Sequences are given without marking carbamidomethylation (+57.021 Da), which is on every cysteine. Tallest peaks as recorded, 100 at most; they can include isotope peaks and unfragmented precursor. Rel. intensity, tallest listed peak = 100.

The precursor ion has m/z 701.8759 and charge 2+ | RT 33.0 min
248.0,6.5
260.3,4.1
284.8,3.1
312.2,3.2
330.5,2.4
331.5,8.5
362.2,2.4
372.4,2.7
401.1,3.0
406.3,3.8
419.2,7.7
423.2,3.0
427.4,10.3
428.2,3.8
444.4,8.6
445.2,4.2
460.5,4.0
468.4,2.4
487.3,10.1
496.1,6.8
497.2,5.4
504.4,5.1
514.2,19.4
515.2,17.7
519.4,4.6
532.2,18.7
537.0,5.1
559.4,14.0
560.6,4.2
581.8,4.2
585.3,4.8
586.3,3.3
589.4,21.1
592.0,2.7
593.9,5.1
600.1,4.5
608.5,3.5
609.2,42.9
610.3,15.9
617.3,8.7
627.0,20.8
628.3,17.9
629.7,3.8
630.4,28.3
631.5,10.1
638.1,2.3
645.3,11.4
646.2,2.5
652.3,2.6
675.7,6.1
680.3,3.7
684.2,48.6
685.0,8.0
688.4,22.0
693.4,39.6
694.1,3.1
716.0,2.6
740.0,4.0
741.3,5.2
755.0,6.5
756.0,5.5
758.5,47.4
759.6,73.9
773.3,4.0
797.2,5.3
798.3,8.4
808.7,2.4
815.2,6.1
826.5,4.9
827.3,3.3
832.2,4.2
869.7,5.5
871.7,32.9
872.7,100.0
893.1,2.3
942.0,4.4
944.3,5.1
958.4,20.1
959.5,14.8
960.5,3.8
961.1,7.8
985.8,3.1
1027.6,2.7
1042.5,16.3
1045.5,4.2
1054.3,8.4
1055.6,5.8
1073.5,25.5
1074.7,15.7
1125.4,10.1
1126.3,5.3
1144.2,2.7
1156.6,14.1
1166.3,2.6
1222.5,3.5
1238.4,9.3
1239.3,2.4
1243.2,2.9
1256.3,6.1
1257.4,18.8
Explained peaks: y2 +LK at 260.3 | y4 +LA at 444.4 | y5 +D at 559.4 | y6 +A at 630.4 | y7 +Q at 758.5 | y8 +I at 871.7 | y10 +DS at 1073.5 | b5 at 532.2 | b6 +I at 645.3 | b7 +Q at 773.3 | b3-H2O at 312.2 | b5-H2O at 514.2 | b8-H2O at 826.5 | a6 at 617.3 | y5 iso1 at 560.6 | y6 iso1 at 631.5 | b6 iso1 at 646.2 | y10 iso1 at 1074.7
Peptide call: ESIDSIQADLALK
Probability: 0.99
Bond coverage: 7 of 12; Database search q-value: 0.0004; Residues the ladder does not order: E1-I3, D4-S5, L10-A11, L12-K13

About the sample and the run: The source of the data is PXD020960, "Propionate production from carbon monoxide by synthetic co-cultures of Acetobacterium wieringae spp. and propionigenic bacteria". Species listed for the study: Acetobacterium wieringae and Anaerotignum neopropionicum DSM 3847. Recorded for this sample: strain: Acetobacterium wieringae strain JM + Anaerotignum neopropionicum DSM 3847; material: cell pellet; treatment: carbon monoxide with 20 mM acetate; medium: basal medium with 1 mM formate, 0.1 g/L yeast extract, 20 mM acetate, CO/N2/CO2 (50:30:20) headspace; time: day 4; extract: SDS lysate, in-gel trypsin digest; fraction: gel slice 2. The protease here was trypsin. Acquired on LTQ Orbitrap with CID. Fragment masses are of low resolution, good to about 0.5 m/z.